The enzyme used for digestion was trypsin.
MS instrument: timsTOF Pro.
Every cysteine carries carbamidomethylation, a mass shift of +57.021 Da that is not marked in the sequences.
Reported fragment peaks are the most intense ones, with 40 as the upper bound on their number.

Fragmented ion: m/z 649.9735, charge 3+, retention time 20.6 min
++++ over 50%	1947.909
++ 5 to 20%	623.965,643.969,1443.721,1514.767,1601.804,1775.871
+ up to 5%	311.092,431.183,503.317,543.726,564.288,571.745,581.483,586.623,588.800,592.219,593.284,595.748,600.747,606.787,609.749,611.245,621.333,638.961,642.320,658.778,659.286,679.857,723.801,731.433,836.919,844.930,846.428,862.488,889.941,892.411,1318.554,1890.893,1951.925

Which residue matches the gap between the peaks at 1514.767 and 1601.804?
The interval measures 87.037 and matches serine (S), residue mass 87.032.

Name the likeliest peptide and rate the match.
GDSSSASDNKHMVEVAVSK
Estimated confidence: secure

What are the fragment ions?
503.317 y5, 731.433 y7, 621.333 y11(2+), 1443.721 y13, 1514.767 y14, 1601.804 y15, 844.930 y16(2+), 1775.871 y17, 1890.893 y18, 592.219 b7, 543.726 b11(2+), 658.778 b13(2+), 892.411 b18-H2O(2+), 643.969 p-H2O(3+), 1947.909 p

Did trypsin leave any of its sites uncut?
1, located after K10.

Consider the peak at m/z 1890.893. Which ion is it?
m/z 1890.893 is labelled y18, which refers to the last 18 residues (DSSSASDNKHMVEVAVSK), charge 1+.

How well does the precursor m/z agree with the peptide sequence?
Since the calculated m/z is 649.9741, the error works out to -0.9 ppm.

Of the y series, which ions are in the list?
y5, y7, y11, y13, y14, y15, y16, y17 and y18.